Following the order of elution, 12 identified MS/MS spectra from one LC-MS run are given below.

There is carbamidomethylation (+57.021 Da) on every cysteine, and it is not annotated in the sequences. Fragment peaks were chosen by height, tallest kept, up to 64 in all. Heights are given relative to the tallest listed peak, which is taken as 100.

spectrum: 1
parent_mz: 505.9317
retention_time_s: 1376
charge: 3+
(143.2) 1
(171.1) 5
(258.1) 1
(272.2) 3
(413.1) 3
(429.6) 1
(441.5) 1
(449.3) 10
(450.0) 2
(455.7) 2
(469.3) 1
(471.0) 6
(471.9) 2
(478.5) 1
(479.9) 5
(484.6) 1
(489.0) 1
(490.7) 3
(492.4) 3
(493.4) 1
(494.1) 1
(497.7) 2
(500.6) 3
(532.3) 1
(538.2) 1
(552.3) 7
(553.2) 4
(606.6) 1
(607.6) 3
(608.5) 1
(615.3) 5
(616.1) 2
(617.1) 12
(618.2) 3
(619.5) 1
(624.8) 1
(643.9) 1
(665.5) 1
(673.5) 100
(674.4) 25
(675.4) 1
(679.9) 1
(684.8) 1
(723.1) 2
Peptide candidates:
* AVLEGDHYVLNGTK (probable)
Formula: C67H106N18O22; Stretches of unproven order: G5-K14
Assigned peaks: 673.5 y12^2, 617.1 y11^2, 449.3 y12^3, 552.3 y10^2, 171.1 b2, 413.1 b4, 723.1 y13^2

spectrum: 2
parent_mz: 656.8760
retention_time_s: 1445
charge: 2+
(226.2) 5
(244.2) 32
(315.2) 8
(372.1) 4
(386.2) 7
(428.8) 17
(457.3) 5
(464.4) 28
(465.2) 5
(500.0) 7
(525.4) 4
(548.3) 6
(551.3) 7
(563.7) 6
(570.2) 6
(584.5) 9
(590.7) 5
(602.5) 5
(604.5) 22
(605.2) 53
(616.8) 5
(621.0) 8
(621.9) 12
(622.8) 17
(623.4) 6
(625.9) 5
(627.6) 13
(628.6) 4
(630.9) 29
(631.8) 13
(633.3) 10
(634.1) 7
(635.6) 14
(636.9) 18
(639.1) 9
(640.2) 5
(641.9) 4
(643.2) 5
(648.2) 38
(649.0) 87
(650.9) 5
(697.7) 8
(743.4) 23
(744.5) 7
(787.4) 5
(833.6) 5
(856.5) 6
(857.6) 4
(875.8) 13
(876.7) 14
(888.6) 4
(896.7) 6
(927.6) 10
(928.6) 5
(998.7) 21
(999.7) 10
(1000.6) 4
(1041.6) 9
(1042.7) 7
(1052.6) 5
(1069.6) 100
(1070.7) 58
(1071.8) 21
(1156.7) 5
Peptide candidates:
* RMEVGAVIAAAPK (secure)
Formula: C57H101N17O16S; Stretches of unproven order: M2-E3, V4-V7, P12-K13
Assigned peaks: 1069.6 b11, 1070.7 b11 13C, 648.2 parent-H2O^2, 244.2 y2, 464.4 b9^2, 743.4 b7, 998.7 b10, 428.8 b8^2, 927.6 b9, 999.7 b10 13C, 1041.6 a11, 315.2 y3, 744.5 b7 13C, 386.2 y4, 856.5 b8, 896.7 y10, 226.2 y2-H2O, 457.3 y5, 1052.6 b11-NH3, 1156.7 y12, 928.6 b9 13C, 857.6 b8 13C

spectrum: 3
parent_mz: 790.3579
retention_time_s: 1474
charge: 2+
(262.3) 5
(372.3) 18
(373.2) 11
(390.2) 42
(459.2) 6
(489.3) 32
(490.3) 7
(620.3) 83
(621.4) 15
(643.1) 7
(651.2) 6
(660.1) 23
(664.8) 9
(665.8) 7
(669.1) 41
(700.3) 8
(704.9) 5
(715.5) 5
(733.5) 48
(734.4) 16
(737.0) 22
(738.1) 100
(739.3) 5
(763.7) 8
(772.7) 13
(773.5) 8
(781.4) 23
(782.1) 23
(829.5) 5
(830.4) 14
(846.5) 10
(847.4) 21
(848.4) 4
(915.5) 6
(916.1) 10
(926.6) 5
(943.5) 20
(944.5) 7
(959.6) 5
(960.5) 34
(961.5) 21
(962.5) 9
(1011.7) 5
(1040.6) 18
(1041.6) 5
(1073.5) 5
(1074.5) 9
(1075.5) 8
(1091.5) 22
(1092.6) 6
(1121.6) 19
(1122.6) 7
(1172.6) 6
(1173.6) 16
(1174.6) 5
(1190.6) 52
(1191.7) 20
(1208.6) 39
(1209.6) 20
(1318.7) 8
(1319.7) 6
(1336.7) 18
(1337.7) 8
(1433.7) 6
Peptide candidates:
* NEQSCDIIMVQDK (secure)
Formula: C63H106N18O25S2; Stretches of unproven order: N1-E2, C5-D6
Assigned peaks: 620.3 y5, 1190.6 b10, 733.5 y6, 390.2 y3, 669.1 y11^2, 1208.6 y10, 960.5 b8, 489.3 y4, 660.1 y11-H2O^2, 781.4 parent-H2O^2, 1091.5 b9, 847.4 b7, 943.5 b8-NH3, 1191.7 b10 13C, 1209.6 y10 13C, 1121.6 y9, 1336.7 y11, 372.3 b3 or y3-H2O, 1173.6 b10-NH3, 621.4 y5 13C, 830.4 b7-NH3, 846.5 y7, 1074.5 b9-NH3, 1337.7 y11 13C, 1318.7 b11 or y11-H2O, 1075.5 b9-NH3 13C, 490.3 y4 13C, 1122.6 y9 13C, 1433.7 b12, 1092.6 b9 13C, 1172.6 b10-H2O, 459.2 b4, 715.5 y6-H2O, 1073.5 b9-H2O, 1174.6 b10-NH3 13C, 262.3 y2, 848.4 b7 13C

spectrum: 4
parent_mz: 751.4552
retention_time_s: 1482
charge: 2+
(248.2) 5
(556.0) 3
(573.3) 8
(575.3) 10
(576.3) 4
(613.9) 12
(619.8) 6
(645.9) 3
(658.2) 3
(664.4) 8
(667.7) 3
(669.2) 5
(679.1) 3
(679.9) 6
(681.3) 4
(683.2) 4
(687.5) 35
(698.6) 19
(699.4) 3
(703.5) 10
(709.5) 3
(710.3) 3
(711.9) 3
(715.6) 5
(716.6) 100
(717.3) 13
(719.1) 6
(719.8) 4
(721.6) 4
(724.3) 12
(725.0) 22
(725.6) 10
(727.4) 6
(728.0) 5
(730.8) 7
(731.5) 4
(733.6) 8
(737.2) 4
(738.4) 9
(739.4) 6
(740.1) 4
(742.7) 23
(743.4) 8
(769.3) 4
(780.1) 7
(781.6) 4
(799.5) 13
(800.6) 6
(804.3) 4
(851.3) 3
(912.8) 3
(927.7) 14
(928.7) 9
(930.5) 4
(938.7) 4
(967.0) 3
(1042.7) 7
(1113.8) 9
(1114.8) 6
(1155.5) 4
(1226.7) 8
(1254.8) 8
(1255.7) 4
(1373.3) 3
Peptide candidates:
* KFLADKPELLVTK (secure)
Formula: C71H120N16O19; Stretches of unproven order: A4-D5, P7-E8, T12-K13
Assigned peaks: 687.5 y12^2, 742.7 parent-H2O^2, 927.7 y8, 799.5 y7, 613.9 y11^2, 703.5 b6, 575.3 b5, 1113.8 y10, 928.7 y8 13C, 573.3 y5, 1254.8 b11, 1114.8 y10 13C, 781.6 y7-H2O, 1155.5 b10, 1255.7 b11 13C, 576.3 b5 13C

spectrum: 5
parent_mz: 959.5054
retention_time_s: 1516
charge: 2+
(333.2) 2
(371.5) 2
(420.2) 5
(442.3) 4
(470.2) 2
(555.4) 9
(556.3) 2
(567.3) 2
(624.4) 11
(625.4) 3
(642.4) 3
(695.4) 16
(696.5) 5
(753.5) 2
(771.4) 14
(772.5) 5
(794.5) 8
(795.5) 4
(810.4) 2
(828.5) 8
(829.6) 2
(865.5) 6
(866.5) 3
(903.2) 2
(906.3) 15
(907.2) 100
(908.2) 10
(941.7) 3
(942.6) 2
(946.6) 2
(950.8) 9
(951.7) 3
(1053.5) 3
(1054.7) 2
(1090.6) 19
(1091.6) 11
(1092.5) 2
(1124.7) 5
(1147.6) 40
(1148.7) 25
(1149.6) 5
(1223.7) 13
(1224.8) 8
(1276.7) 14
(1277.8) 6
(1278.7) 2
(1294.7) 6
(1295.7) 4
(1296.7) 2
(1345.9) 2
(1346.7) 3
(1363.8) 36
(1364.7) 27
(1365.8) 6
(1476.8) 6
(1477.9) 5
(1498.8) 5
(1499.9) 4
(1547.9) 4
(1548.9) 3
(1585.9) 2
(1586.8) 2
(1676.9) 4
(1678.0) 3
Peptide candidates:
* LKEAISEGPQAVAGFSSAR (secure)
Formula: C83H136N24O28; Stretches of unproven order: P9-Q10, S17-R19
Assigned peaks: 1147.6 y12, 1363.8 y14, 1364.7 y14 13C, 1148.7 y12 13C, 1090.6 y11, 695.4 y7, 1276.7 y13, 771.4 b7, 1223.7 b12, 624.4 b6-H2O or y6, 1091.6 y11 13C, 950.8 parent-H2O^2, 555.4 b5, 1224.8 b12 13C, 794.5 y8, 828.5 b8, 1476.8 y15, 865.5 y9, 1294.7 b13, 696.5 y7 13C, 1498.8 b15, 420.2 y4, 772.5 b7 13C, 1124.7 b11, 1477.9 y15 13C, 795.5 y8 13C, 1676.9 y17, 1295.7 b13 13C, 1547.9 y16, 1499.9 b15 13C, 442.3 b4, 1548.9 y16 13C, 866.5 y9 13C, 1678.0 y17 13C, 1053.5 b10, 642.4 b6, 1346.7 y14-NH3, 753.5 b7-H2O, 567.3 y5, 1586.8 b16 13C, 829.6 b8 13C, 1585.9 b16, 903.2 y18^2, 556.3 b5 13C, 333.2 y3

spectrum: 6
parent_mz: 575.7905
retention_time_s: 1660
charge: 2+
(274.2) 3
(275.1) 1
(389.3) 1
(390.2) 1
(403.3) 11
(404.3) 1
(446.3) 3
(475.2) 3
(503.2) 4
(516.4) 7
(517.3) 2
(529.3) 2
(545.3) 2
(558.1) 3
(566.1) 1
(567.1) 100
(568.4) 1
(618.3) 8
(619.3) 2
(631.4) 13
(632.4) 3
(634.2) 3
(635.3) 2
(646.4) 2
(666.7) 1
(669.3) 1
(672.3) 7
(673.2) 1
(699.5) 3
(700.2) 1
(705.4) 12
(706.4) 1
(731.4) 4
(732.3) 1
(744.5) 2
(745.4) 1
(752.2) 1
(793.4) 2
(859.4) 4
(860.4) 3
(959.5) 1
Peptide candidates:
* QYDLDIEVR (probable)
Formula: C50H79N13O18; Stretches of unproven order: Q1-L4, E7-R9
Assigned peaks: 567.1 parent-H2O^2, 631.4 y5, 403.3 y3, 618.3 b5-NH3, 516.4 y4, 731.4 b6-NH3, 503.2 b4-NH3, 632.4 y5 13C, 619.3 b5-NH3 13C, 517.3 y4 13C, 404.3 y3 13C, 732.3 b6-NH3 13C

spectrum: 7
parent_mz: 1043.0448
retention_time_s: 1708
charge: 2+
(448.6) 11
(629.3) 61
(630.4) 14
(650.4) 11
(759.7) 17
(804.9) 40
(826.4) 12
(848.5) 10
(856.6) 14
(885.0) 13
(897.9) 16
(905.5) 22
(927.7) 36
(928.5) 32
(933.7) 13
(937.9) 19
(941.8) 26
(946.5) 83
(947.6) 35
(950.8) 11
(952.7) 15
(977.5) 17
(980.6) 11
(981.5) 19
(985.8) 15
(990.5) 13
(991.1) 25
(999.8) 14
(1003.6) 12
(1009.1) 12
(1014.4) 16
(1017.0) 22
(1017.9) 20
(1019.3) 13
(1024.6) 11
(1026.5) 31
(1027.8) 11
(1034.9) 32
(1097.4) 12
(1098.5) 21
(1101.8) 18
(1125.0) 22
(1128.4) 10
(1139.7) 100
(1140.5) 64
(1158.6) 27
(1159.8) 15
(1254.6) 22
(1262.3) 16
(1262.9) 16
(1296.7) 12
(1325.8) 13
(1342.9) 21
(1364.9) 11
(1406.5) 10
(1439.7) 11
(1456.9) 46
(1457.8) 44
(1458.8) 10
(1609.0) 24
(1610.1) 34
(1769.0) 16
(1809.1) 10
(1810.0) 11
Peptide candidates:
* YILSPEKDPDALNPTNLGK (secure)
Formula: C93H149N23O31; Stretches of unproven order: Y1-I2, P5-K7, P9-D10, P14-N16, L17-K19
Assigned peaks: 1139.7 y11, 946.5 b8, 1140.5 y11 13C, 629.3 y6, 1456.9 b13, 1457.8 b13 13C, 804.9 y15^2, 927.7 y9, 947.6 b8 13C, 1026.5 b9-NH3, 1158.6 b10, 1609.0 y15, 1254.6 y12, 1342.9 b12, 1769.0 b16, 856.6 y8, 630.4 y6 13C, 1325.8 b12-NH3, 885.0 b16^2, 1810.0 y17 13C, 1439.7 b13-NH3, 1024.6 y10-H2O, 1809.1 y17, 848.5 y16^2

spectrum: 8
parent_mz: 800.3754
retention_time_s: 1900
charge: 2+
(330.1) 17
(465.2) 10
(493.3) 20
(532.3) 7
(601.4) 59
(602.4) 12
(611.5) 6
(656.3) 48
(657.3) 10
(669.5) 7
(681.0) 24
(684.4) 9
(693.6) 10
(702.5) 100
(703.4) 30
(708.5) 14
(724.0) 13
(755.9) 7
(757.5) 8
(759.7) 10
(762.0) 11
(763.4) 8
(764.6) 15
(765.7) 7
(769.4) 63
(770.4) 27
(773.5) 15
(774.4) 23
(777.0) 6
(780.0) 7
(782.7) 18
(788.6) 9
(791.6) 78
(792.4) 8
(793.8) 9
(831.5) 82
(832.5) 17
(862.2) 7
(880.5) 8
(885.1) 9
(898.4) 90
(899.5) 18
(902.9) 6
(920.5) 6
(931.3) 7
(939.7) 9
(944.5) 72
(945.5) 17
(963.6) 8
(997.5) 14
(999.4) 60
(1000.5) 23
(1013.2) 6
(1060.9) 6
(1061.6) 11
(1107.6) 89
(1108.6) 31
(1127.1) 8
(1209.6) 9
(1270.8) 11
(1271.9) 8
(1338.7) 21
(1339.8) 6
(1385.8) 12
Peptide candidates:
* DVDYYIETPLEDK (secure)
Formula: C72H106N14O27; Stretches of unproven order: D1-V2, P9-L10, D12-K13
Assigned peaks: 702.5 y6, 898.4 b7, 1107.6 y9, 831.5 y7, 791.6 parent-H2O^2, 944.5 y8, 769.4 b6, 999.4 b8, 601.4 y5, 656.3 b5, 1108.6 y9 13C, 703.4 y6 13C, 770.4 b6 13C, 1000.5 b8 13C, 1338.7 b11, 493.3 b4, 899.5 b7 13C, 330.1 b3, 832.5 y7 13C, 945.5 y8 13C, 1385.8 y11, 602.4 y5 13C, 1270.8 y10, 465.2 a4, 693.6 y11^2, 657.3 b5 13C, 684.4 y6-H2O or y11-H2O^2, 1209.6 b10, 1271.9 y10 13C, 1339.8 b11 13C

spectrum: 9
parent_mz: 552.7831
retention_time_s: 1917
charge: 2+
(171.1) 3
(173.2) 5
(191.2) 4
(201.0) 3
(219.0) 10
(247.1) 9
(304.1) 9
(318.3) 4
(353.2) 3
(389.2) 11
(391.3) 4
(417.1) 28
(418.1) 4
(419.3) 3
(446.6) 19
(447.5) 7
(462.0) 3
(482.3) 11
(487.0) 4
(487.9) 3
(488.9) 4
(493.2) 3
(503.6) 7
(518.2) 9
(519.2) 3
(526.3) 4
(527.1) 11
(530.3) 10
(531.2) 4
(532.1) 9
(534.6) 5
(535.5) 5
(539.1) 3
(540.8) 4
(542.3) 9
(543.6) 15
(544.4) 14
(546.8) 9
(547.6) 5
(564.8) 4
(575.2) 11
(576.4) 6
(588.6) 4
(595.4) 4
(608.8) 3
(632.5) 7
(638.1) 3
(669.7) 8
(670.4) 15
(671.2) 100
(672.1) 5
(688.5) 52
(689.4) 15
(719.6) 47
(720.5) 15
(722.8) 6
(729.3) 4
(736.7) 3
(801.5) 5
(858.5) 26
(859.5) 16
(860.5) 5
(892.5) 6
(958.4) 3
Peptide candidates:
* DMGILEAVEK (secure)
Formula: C47H81N11O17S; Stretches of unproven order: D1-M2, E6-E9
Assigned peaks: 688.5 y6, 417.1 b4, 858.5 y8, 859.5 y8 13C, 689.4 y6 13C, 670.4 y6-H2O, 543.6 parent-H2O^2, 389.2 a4, 575.2 y5, 219.0 a2, 530.3 b5, 304.1 b3, 247.1 b2, 418.1 b4 13C, 531.2 b5 13C, 958.4 b9

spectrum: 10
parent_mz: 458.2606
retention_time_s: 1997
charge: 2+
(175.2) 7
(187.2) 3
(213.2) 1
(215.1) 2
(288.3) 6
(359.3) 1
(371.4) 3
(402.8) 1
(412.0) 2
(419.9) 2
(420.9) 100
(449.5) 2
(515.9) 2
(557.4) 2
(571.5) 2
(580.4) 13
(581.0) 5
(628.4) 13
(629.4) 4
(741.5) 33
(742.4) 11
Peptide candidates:
* QSDILAIVG (probable)
Formula: C40H70N10O14; Stretches of unproven order: Q1-L5, V8-G9
Assigned peaks: 741.5 b7, 628.4 b6, 742.4 b7 13C, 175.2 y2, 288.3 y3, 629.4 b6 13C, 449.5 parent-H2O^2, 557.4 b5

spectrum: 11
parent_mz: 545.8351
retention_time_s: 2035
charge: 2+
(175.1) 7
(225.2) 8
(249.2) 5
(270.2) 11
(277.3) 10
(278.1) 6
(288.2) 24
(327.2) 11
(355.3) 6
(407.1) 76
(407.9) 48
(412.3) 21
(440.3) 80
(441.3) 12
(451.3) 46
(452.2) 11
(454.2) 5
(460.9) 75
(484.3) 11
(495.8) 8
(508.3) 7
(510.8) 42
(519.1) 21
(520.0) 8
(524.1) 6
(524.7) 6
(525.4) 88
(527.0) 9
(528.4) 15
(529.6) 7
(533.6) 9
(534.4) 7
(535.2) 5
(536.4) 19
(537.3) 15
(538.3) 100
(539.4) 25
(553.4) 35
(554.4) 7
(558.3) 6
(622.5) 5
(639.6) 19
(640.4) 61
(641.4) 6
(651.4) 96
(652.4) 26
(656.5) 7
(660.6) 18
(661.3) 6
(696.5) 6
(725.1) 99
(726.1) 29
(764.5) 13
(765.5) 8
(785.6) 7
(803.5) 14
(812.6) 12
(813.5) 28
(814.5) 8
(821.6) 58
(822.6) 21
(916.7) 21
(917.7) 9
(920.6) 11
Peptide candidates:
* GLVGLISYIR (secure)
Formula: C51H87N13O13; Stretches of unproven order: G1-L2
Assigned peaks: 538.3 y4, 651.4 y5, 440.3 b5, 460.9 y8^2, 640.4 b7, 821.6 y7, 451.3 y3, 553.4 b6, 652.4 y5 13C, 539.4 y4 13C, 288.2 y2, 822.6 y7 13C, 916.7 b9, 803.5 b8, 764.5 y6, 441.3 b5 13C, 327.2 b4, 452.2 y3 13C, 270.2 b3, 920.6 y8, 917.7 b9 13C, 785.6 b8-H2O, 554.4 b6 13C, 508.3 y9-H2O^2, 175.1 y1, 641.4 b7 13C, 622.5 b7-H2O

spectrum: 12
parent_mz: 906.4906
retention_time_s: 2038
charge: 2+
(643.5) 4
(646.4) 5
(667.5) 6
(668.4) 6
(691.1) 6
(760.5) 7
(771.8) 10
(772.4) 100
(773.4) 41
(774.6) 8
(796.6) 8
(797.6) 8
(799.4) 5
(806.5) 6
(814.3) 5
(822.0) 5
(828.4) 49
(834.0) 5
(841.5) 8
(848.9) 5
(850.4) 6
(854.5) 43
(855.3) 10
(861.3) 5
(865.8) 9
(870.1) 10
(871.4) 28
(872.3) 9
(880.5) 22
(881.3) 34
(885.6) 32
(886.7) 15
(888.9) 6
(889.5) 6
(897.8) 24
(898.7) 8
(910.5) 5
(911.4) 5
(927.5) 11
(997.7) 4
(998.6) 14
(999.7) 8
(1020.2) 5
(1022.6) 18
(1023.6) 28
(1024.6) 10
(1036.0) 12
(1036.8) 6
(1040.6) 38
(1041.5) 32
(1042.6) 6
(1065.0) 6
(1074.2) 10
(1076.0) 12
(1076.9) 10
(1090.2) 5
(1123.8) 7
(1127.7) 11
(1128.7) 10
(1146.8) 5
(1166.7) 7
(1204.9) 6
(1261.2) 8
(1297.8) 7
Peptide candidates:
* GLENTGLELLPVDNISK (probable)
Formula: C79H134N20O28; Stretches of unproven order: G1-T5, G6-L7, P11-K17
Assigned peaks: 772.4 y7, 773.4 y7 13C, 1040.6 b10, 885.6 y8, 1023.6 b10-NH3, 897.8 parent-H2O^2, 1022.6 b10-H2O, 886.7 y8 13C, 998.6 y9, 1127.7 y10, 927.5 b9, 1024.6 b10-NH3 13C, 999.7 y9 13C, 1297.8 y12, 667.5 b7-H2O, 814.3 b8, 910.5 b9-NH3

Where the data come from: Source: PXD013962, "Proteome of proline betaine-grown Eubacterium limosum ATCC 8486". Sample from Eubacterium limosum. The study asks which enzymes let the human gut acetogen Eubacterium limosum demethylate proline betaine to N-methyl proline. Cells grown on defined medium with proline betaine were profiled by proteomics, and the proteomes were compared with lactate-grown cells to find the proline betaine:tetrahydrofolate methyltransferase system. Sample details: strain: ATCC 8486; material: cells; medium: defined medium with 50 mM proline betaine; treatment: growth substrate proline betaine. Proteins were proteolysed with trypsin. Tandem mass spectra were obtained on Orbitrap Fusion. The fragment scans are low resolution (about ±0.5 m/z).